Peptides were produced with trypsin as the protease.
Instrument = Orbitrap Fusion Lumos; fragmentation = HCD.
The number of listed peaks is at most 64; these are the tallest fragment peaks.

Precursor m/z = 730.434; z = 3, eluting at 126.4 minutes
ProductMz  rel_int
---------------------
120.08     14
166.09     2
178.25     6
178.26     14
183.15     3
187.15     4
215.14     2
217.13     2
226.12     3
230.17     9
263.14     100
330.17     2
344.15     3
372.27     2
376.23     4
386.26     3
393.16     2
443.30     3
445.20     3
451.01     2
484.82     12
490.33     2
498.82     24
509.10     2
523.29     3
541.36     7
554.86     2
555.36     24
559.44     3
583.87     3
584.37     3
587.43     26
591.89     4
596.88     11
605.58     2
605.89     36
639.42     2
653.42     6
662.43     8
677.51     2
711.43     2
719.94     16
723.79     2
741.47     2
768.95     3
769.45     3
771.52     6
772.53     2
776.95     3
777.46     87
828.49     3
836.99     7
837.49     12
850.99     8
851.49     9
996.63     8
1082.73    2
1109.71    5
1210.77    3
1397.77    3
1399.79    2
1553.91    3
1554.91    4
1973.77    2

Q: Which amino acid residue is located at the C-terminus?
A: The residue is phenylalanine (F).

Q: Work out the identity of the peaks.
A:
ion	m/z
y2	263.14
b10^2	777.46
b7^2	605.89
b1	587.43
b5^2	498.82
b6^2	555.36
b9^2	719.94
Imm-F	120.08
b7-H2O^2	596.88
whole tag	230.17
b11^2 isotope	851.49
b8^2	662.43
b5	996.63
b11^2	850.99
b3	771.52
b8-H2O^2	653.42
b6	1109.71
b10 isotope	1554.91
y3	376.23
LT-CO internal	187.15
a1	559.44
b7	1210.77
b3^2	386.26
b10	1553.91
IDD internal	344.15
PQ internal	226.12
TIDD internal	445.20
PSPQL internal	523.29
y1	166.09
LT internal	215.14
b9-NH3^2	711.43
TID internal	330.17

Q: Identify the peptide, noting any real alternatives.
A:
1. (+229.16)-K(+229.16)PSPQLTIDDFILPF | 99%

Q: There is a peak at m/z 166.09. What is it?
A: m/z 166.09 is y1: the last residue (F), charge 1+.

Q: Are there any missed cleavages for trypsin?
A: None present.